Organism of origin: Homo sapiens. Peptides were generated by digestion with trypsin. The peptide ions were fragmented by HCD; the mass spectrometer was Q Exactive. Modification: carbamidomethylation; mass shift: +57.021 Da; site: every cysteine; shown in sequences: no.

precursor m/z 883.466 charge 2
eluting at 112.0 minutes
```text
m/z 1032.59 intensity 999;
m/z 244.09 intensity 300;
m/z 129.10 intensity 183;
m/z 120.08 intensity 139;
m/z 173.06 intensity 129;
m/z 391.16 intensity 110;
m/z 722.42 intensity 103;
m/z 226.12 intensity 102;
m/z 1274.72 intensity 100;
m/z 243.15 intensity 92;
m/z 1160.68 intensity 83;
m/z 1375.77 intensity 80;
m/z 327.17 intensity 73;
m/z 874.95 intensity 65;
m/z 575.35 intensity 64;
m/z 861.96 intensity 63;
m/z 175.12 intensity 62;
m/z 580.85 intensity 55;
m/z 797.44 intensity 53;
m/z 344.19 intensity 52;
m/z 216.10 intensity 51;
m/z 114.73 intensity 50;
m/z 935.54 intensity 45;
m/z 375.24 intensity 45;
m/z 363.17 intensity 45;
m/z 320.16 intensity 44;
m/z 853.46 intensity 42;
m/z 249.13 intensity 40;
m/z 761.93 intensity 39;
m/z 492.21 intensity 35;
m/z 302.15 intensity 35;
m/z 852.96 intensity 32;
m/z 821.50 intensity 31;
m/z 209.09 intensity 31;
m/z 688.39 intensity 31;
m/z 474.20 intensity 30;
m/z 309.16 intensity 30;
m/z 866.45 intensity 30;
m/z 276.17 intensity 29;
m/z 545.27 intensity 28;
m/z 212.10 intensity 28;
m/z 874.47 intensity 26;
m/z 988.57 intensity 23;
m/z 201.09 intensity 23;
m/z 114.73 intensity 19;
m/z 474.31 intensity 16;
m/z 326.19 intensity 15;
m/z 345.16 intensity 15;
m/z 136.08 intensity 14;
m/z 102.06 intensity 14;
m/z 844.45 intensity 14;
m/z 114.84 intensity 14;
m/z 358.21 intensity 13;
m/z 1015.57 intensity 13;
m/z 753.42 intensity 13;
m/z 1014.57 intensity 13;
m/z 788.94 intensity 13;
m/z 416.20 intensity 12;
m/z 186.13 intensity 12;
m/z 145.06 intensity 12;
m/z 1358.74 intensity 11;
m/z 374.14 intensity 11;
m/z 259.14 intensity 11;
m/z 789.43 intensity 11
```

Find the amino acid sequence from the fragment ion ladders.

The precursor ion (m/z 883.466, charge 2+) has a neutral mass of 1764.917 Da.

The y series goes from the C-terminus, and its starting value is water plus a proton (19.018):
y1 175.12: +156.10 = R
y2 276.17: +101.05 = T
y3 375.24: +99.07 = V
y4 474.31: +99.07 = V
y5 575.35: +101.04 = T
y6 722.42: +147.07 = F
y7 821.50: +99.08 = V
y8 935.54: +114.04 = N
y9 1032.59: +97.05 = P
y10 1160.68: +128.09 = K
y11 1274.72: +114.04 = N
y12 1375.77: +101.05 = T
Step from the last y ion to MH+: 390.15 = an unread stretch

Start at 1.007 (a proton) and follow the b series from the N-terminus:
b? 173.06: +172.05 = a gap, perhaps D + G
b? 244.09: +71.03 = A
b? 391.16: +147.07 = F
b? 492.21: +101.05 = T

These steps get as far as <172.05>AFTNKPNVFTVVTR, leaving the gaps open.

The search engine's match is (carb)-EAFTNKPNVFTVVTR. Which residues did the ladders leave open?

(carb)-E weighs 172.048, for the gap of 172.05.
Its calculated mass is 1764.916 Da, and the precursor gives 1764.917.

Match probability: 90%
Peak annotations:
Imm-E: 102.06
Imm-F: 120.08
a1: 145.06
b1: 173.06
y1: 175.12
PN internal: 212.10
a2: 216.10
NK internal: 243.15
b2: 244.09
FT internal: 249.13
y2-17: 259.14
y2: 276.17
AFT-18 internal: 302.15
AFT internal: 320.16
TNK-18 internal: 326.19
TNK internal: 344.19
y3-17: 358.21
a3: 363.17
y3: 375.24
b3: 391.16
b4-18: 474.20
y4: 474.31
b4: 492.21
y5: 575.35
y10^2: 580.85
y12^2: 688.39
y6: 722.42
y13-17^2: 753.42
y13^2: 761.93
y14-17^2: 788.94
y14^2: 797.44
y7: 821.50
precursor-17^2: 874.95
y8: 935.54
y9-18: 1014.57
y9-17: 1015.57
y9: 1032.59
y10: 1160.68
y11: 1274.72
y12-17: 1358.74
y12: 1375.77